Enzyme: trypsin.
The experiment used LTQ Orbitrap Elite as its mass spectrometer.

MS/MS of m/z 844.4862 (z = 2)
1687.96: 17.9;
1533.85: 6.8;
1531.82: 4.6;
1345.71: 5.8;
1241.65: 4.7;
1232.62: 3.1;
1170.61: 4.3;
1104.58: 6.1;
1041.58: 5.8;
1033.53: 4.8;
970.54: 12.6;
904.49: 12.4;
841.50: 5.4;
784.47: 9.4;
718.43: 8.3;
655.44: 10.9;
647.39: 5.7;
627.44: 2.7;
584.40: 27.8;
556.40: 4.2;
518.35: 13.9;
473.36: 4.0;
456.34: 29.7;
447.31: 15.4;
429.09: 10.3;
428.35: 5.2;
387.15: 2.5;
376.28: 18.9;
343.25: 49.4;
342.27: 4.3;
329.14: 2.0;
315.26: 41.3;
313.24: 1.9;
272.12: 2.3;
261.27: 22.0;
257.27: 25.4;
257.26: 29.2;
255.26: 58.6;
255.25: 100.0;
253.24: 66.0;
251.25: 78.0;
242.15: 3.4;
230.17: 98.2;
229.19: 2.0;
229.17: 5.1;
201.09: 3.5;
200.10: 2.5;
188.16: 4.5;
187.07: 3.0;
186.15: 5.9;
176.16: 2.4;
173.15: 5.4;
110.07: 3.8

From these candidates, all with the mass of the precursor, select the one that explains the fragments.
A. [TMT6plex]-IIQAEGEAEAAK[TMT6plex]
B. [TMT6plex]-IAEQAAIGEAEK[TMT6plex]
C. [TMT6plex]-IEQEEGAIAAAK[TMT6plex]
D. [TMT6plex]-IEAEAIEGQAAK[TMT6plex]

A fits best. b and y ions with a match: 20 for A, 3 for B, 7 for C and 7 for D.

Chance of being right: 0.99
Peak identities:
230.17  intact tag
272.12  internal AEA
315.26  a1
329.14  internal QAE
343.25  b1
376.28  y1
387.15  internal AEGE
428.35  a2
447.31  y2
456.34  b2
518.35  y3
556.40  a3
584.40  b3
627.44  a4
647.39  y4
655.44  b4
718.43  y5
784.47  b5
841.50  b6
904.49  y7
970.54  b7
1033.53  y8
1041.58  b8
1104.58  y9
1170.61  b9
1232.62  y10
1241.65  b10
1345.71  y11
1687.96  p